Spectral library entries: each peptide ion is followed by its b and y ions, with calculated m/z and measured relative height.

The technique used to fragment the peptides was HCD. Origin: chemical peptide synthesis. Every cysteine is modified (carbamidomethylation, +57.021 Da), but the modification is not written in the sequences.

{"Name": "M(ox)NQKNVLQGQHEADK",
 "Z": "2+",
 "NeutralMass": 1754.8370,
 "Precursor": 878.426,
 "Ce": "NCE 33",
 "mz_array": [262.086, 333.177, 390.144, 462.219, 599.278, 632.282, 712.341, 731.350, 747.887, 784.358, 804.908, 805.373, 844.435, 912.417, 1025.501, 1124.569, 1238.612, 1366.707],
 "intensity_array": [37.7, 32.4, 62.2, 30.4, 34.6, 23.8, 26.0, 22.1, 21.4, 100.0, 22.7, 40.2, 21.6, 20.8, 50.6, 24.4, 65.4, 35.8],
 "assignment": ["b2", "y3", "b3", "y4", "y5", "b5", "b12++", "b6", "y13++", "y7", "y14++", "b14++", "b7", "y8", "y9", "y10", "y11", "y12"]}

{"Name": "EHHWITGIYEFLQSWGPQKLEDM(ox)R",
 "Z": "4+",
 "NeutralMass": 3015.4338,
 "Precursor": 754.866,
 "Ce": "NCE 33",
 "mz_array": [175.119, 267.109, 295.627, 322.154, 402.693, 404.168, 431.204, 437.181, 487.746, 516.761, 545.271, 566.224, 569.277, 590.247, 633.799, 638.311, 679.308, 681.827, 703.331, 707.333, 737.353, 745.856, 802.398, 804.379, 807.403, 861.400, 875.933, 940.454, 974.484, 1021.986, 1032.514, 1041.497, 1089.536, 1137.548, 1266.590, 1275.615, 1362.647, 1413.659],
 "intensity_array": [10.7, 13.0, 3.7, 100.0, 5.8, 42.7, 38.8, 8.5, 89.0, 22.2, 38.5, 17.0, 41.5, 39.0, 65.4, 32.5, 23.6, 87.7, 38.9, 21.9, 70.0, 82.0, 84.1, 16.4, 14.0, 67.6, 85.4, 44.0, 93.9, 42.2, 17.6, 10.3, 29.9, 15.2, 24.2, 7.8, 14.3, 6.6],
 "assignment": ["y1", "b2", "b4++", "y2", "b6++", "b3", "b7++", "y3", "b8++", "y8++", "y9++", "y4", "b9++", "b4", "b10++", "y10++", "y5", "y11++", "b5", "b11++", "b18+++", "y12++", "y13++", "b6", "y6", "b7", "y14++", "y15++", "b8", "y16++", "y8", "b17++", "y9", "b9", "b10", "y10", "y11", "b11"]}

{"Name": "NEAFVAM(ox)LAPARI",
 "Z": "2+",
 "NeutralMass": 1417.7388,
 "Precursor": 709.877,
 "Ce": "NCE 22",
 "mz_array": [132.102, 244.093, 288.203, 315.130, 359.240, 429.747, 456.293, 462.198, 479.281, 527.330, 552.815, 561.267, 588.334, 632.304, 640.414, 644.329, 652.855, 779.339, 787.449, 858.487, 892.423, 957.555, 963.460, 1060.513, 1104.623, 1131.550, 1175.661],
 "intensity_array": [0.3, 27.6, 3.8, 34.0, 2.0, 1.0, 100.0, 25.5, 0.9, 28.3, 4.3, 16.5, 6.3, 5.3, 11.2, 7.8, 1.1, 5.3, 13.6, 44.1, 12.7, 26.7, 34.1, 0.5, 20.7, 1.1, 11.6],
 "assignment": ["y1", "b2", "y2", "b3", "y3", "y8++", "y4", "b4", "y9++", "y5", "y10++", "b5", "y11++", "b6", "y6", "b12++", "y12++", "b7", "y7", "y8", "b8", "y9", "b9", "b10", "y10", "b11", "y11"]}

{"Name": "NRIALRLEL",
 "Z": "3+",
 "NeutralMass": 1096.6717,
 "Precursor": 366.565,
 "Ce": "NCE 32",
 "mz_array": [132.102, 271.151, 362.732, 384.235, 419.275, 455.272, 483.796, 530.330, 568.357, 643.414],
 "intensity_array": [62.7, 67.3, 100.0, 23.4, 21.3, 39.5, 39.8, 17.9, 28.4, 22.3],
 "assignment": ["y1", "b2", "b6++", "b3", "b7++", "b4", "b8++", "y4", "b5", "y5"]}

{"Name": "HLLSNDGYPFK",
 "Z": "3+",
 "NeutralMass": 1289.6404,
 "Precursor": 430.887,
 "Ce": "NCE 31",
 "mz_array": [147.113, 196.121, 251.150, 294.181, 340.672, 364.234, 391.234, 554.297, 565.309, 611.319, 680.336, 726.346, 737.358],
 "intensity_array": [26.1, 13.1, 41.3, 33.4, 2.6, 8.6, 100.0, 13.9, 8.7, 15.6, 1.3, 7.0, 5.6],
 "assignment": ["y1", "y3++", "b2", "y2", "b6++", "b3", "y3", "y4", "b5", "y5", "b6", "y6", "b7"]}

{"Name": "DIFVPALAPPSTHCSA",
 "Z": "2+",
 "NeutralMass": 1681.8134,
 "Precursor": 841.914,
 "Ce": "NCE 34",
 "mz_array": [229.118, 337.118, 376.187, 428.685, 474.177, 475.255, 575.224, 604.790, 759.309, 856.362, 927.399, 1040.483, 1111.520, 1208.573],
 "intensity_array": [61.7, 2.9, 72.7, 4.1, 7.0, 7.6, 4.2, 5.2, 8.8, 100.0, 15.7, 3.5, 2.4, 28.4],
 "assignment": ["b2", "y3", "b3", "y8++", "y4", "b4", "y5", "y12++", "y7", "y8", "y9", "y10", "y11", "y12"]}

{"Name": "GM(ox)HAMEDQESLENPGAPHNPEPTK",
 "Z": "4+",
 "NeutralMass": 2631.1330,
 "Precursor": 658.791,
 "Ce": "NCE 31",
 "mz_array": [147.113, 248.160, 342.123, 345.213, 382.196, 394.639, 411.709, 413.160, 420.211, 458.668, 460.235, 523.189, 524.265, 544.201, 571.309, 572.791, 629.812, 673.243, 685.352, 694.334, 750.876, 788.270, 794.392, 822.410, 857.346, 858.913, 916.329, 919.463, 990.500, 1045.371, 1047.522, 1132.403, 1144.575],
 "intensity_array": [10.2, 2.7, 4.7, 25.3, 3.4, 9.6, 3.4, 12.2, 3.5, 10.1, 16.8, 5.7, 12.9, 11.1, 19.0, 100.0, 27.7, 19.7, 19.3, 21.3, 10.4, 13.3, 23.0, 6.7, 3.1, 8.2, 11.5, 40.1, 4.3, 5.5, 6.1, 4.9, 19.3],
 "assignment": ["y1", "y2", "b3", "y3", "y11+++", "b7++", "y7++", "b4", "y12+++", "b8++", "y8++", "b9++", "y10++", "b5", "y5", "y11++", "y12++", "b6", "y6", "y13++", "y14++", "b7", "y15++", "y7", "b16++", "y16++", "b8", "y8", "y9", "b9", "y10", "b10", "y11"]}

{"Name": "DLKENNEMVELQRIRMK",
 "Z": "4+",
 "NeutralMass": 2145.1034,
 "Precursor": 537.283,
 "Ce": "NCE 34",
 "mz_array": [147.113, 229.118, 357.213, 391.569, 472.795, 537.316, 586.850, 597.306, 600.299, 640.005, 652.370, 714.342, 716.892, 843.384],
 "intensity_array": [55.3, 23.5, 3.3, 2.9, 13.3, 100.0, 96.3, 4.4, 9.5, 9.7, 79.2, 9.2, 14.9, 4.7],
 "assignment": ["y1", "b2", "b3", "y9+++", "y7++", "y8++", "y9++", "y14+++", "b5", "y15+++", "y10++", "b6", "y11++", "b7"]}

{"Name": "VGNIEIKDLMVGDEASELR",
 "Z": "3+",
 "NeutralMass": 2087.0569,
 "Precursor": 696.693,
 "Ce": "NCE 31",
 "mz_array": [157.097, 175.119, 271.140, 288.203, 384.224, 417.246, 435.240, 491.782, 504.278, 513.267, 557.302, 575.315, 626.351, 704.357, 731.864, 754.446, 788.406, 819.384, 852.927, 869.473, 876.406, 909.469, 957.480, 975.474, 982.557, 995.002, 1106.515, 1113.597, 1212.666, 1219.599, 1334.626, 1462.721],
 "intensity_array": [6.9, 10.9, 22.1, 16.8, 5.2, 5.4, 1.9, 0.8, 23.6, 7.3, 2.1, 33.3, 7.6, 26.0, 5.6, 2.3, 3.9, 22.1, 4.6, 8.6, 100.0, 2.1, 2.7, 32.4, 18.3, 4.3, 9.2, 15.9, 0.8, 3.1, 4.3, 1.5],
 "assignment": ["b2", "y1", "b3", "y2", "b4", "y3", "b8++", "b9++", "y4", "b5", "b10++", "y5", "b6", "y6", "y13++", "b7", "y14++", "y7", "y15++", "b8", "y8", "y16++", "b18++", "y9", "b9", "y18++", "y10", "b10", "b11", "y11", "y12", "y13"]}

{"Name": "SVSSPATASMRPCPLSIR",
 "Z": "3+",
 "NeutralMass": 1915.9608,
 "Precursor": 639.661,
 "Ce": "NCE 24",
 "mz_array": [175.119, 187.108, 274.140, 361.172, 608.818, 630.309, 644.337, 694.860, 730.379, 778.905, 788.378, 822.421, 865.937, 871.932],
 "intensity_array": [0.5, 21.1, 3.6, 2.2, 1.7, 3.1, 3.6, 3.5, 4.0, 49.1, 0.7, 13.2, 100.0, 0.6],
 "assignment": ["y1", "b2", "b3", "b4", "y10++", "b7", "y11++", "y12++", "y13++", "y14++", "b9", "y15++", "y16++", "b17++"]}

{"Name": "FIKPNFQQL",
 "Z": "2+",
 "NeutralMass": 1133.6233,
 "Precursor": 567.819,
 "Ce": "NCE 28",
 "mz_array": [132.102, 260.160, 261.160, 374.213, 388.219, 389.255, 438.242, 502.272, 535.287, 600.350, 746.383, 747.419, 874.478, 875.477, 987.562, 1003.536],
 "intensity_array": [17.4, 39.3, 50.8, 9.6, 4.1, 5.7, 33.3, 11.3, 3.6, 15.7, 38.2, 44.6, 99.1, 100.0, 9.7, 17.3],
 "assignment": ["y1", "y2", "b2", "b6++", "y3", "b3", "b7++", "b8++", "y4", "b5", "y6", "b6", "y7", "b7", "y8", "b8"]}